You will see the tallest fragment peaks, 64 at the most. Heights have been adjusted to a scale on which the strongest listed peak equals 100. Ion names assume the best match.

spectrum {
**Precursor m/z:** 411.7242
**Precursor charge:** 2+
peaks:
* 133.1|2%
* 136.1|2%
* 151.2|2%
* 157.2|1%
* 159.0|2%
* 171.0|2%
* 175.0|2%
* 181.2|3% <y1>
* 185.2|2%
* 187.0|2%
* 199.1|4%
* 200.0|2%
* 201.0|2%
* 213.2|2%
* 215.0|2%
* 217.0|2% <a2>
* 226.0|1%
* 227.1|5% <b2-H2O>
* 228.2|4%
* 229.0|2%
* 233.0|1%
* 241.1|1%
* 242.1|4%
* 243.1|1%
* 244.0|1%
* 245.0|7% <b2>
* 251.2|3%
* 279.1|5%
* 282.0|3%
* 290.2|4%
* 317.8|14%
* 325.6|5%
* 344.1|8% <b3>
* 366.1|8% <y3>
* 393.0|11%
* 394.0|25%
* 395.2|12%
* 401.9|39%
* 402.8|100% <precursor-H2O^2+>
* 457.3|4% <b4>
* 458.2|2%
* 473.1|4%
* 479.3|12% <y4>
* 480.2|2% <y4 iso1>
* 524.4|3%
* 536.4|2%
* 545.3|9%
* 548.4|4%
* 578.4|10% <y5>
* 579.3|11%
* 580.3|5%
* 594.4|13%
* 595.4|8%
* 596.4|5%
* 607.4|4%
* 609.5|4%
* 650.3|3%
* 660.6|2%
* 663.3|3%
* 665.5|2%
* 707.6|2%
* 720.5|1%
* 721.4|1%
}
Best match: DEVLANR(+6) - 0.98
Modified residues: a heavy SILAC label on R7 | Formula: C27[13C]6H57N11O13 | Calculated monoisotopic mass: 821.4339 Da | Precursor error: -0.0 ppm | Bonds covered: 4 of 6 | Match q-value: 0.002 | Source protein: DNA-dependent protein kinase catalytic subunit (PRKDC, P78527) | Position in protein: 2208-2214

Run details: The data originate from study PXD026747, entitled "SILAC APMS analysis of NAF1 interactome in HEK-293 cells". The sample was prepared from Homo sapiens. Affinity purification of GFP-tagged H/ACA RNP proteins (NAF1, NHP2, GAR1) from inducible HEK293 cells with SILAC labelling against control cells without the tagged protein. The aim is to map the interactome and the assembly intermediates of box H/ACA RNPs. Conditions of this sample: strain: Flp-In T-REx 293; material: cells; time: 3 h induction. The proteins had been digested by trypsin. The measurements were made on LTQ Orbitrap Elite. Fragment m/z values are accurate only to about 0.5.